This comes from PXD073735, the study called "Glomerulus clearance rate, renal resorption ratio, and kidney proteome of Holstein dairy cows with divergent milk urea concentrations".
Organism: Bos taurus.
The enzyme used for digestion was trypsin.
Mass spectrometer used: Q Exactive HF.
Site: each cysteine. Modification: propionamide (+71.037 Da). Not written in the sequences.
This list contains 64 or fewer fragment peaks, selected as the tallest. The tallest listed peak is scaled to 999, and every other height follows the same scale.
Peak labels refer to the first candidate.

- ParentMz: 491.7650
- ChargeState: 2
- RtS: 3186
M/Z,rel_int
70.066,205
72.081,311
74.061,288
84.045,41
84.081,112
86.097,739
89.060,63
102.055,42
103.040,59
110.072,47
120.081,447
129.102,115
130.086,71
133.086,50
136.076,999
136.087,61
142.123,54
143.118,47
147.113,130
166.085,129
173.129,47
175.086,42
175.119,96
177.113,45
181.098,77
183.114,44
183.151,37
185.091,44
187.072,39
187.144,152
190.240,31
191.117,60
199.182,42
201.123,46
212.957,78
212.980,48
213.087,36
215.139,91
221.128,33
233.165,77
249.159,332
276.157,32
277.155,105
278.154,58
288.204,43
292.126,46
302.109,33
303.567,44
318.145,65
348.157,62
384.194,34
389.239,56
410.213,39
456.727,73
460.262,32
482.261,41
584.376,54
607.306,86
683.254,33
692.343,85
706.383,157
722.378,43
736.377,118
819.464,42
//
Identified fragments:
mz,ion
147.113,y1
276.157,y2
389.239,y3
607.306,y4
706.383,y5
819.464,y6
277.155,b2
129.102,y1-H2O
130.086,y1-NH3
249.159,a2
318.145,internal VW(diox)
72.081,immonium V
84.045,immonium E-H2O
84.081,immonium K-NH3
86.097,immonium L/I
102.055,immonium E
136.076,immonium Y
Peptide: YLVW(diox)LEK, probability 75%; or anything else, probability 25%
Measured neutral mass: 981.515 Da